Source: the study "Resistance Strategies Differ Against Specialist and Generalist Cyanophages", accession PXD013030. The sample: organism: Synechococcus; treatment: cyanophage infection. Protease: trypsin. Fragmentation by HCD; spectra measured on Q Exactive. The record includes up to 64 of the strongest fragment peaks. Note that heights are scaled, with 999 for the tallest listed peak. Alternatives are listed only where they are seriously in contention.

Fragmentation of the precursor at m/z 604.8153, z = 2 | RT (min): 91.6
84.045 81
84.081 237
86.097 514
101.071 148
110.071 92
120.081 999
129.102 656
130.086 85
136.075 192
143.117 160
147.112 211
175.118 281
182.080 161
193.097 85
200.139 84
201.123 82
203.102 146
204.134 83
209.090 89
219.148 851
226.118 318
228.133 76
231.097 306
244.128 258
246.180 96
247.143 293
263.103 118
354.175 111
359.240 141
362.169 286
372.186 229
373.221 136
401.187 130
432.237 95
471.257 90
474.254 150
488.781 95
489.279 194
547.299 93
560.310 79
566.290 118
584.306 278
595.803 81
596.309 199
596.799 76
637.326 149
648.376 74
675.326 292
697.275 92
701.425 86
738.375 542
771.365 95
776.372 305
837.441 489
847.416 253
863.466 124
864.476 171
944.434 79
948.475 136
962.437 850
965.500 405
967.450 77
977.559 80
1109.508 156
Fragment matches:
y6: 738.38
imm(L/I): 86.10
y7: 837.44
y8: 965.50
b2-H2O: 226.12
y1: 175.12
b2: 244.13
imm(K-NH3): 84.08
b3: 372.19
imm(Y): 136.08
y5: 637.33
imm(Q): 101.07
y3: 359.24
y8-NH3: 948.48
b3-H2O: 354.18
y9^2+: 547.30
b4: 471.26
imm(Q-NH3): 84.05
prec-H2O^2+: 595.80
Assignment: DKQVTYDLAR, probability 0.99
Modifications: none | Molecular formula: C52H85N15O18 | Monoisotopic mass: 1207.6197 Da | Order not fixed by the main ion series: Y6-D7, L8-A9